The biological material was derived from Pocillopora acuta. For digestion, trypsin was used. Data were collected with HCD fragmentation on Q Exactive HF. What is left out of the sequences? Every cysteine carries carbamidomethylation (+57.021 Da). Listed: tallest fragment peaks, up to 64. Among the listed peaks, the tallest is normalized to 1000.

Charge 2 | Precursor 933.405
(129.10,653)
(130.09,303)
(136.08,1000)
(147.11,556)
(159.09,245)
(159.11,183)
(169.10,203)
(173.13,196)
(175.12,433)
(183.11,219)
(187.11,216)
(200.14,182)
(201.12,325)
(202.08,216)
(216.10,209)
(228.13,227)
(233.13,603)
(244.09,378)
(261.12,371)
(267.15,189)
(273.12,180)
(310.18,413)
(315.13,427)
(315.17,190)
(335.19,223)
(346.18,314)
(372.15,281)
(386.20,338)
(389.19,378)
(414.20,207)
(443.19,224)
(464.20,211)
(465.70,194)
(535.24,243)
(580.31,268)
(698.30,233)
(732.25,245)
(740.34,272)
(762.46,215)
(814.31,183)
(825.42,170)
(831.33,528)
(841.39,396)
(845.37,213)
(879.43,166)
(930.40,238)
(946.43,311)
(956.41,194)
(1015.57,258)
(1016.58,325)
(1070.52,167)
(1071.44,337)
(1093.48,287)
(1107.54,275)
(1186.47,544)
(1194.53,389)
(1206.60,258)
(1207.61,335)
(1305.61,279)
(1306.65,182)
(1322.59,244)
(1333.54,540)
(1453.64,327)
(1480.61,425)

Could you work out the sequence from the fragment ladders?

Neutral mass 1864.795 Da (precursor m/z 933.405, 2+).

y series, read from the C-terminus, starting from water plus a proton (19.018):
y1 147.11: +128.09 = K
y2 310.18: +163.07 = Y
y ion 580.31: +270.13 = a gap that may be N + R (this step gives no order)
y ion 740.34: +160.03 = C(+57.02)
y ion 841.39: +101.05 = T
y ion 956.41: +115.02 = D
y ion 1071.44: +115.03 = D
y ion 1186.47: +115.03 = D
y ion 1333.54: +147.07 = F
y ion 1480.61: +147.07 = F
Spacing between the final y ion and MH+: 385.19 = an unread stretch

b ladder, starting at 1.007 for a proton, read from the N-terminus:
b ion 273.12: +272.11 = an unread stretch
b ion 386.20: +113.08 = L/I

Result: [gap 272.11]LFFDDDTC[gap 270.13]YK, incomplete where a mass is shown. L stands for leucine or isoleucine, which have the same mass.

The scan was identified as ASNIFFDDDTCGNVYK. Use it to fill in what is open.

Gap 272.11 -> ASN (272.112)
Gap 270.13 -> GNV (270.133)
The peptide's calculated mass is 1864.794 Da.

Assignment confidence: 0.99
Peak labels: 147.11 y1; 310.18 y2; 580.31 y5; 740.34 y6; 841.39 y7; 956.41 y8; 1071.44 y9; 1186.47 y10; 1333.54 y11; 1480.61 y12; 273.12 b3; 386.20 b4; 129.10 y1-H2O; 130.09 y1-NH3; 845.37 y14-H2O++; 315.17 internal SNI; 136.08 Y immonium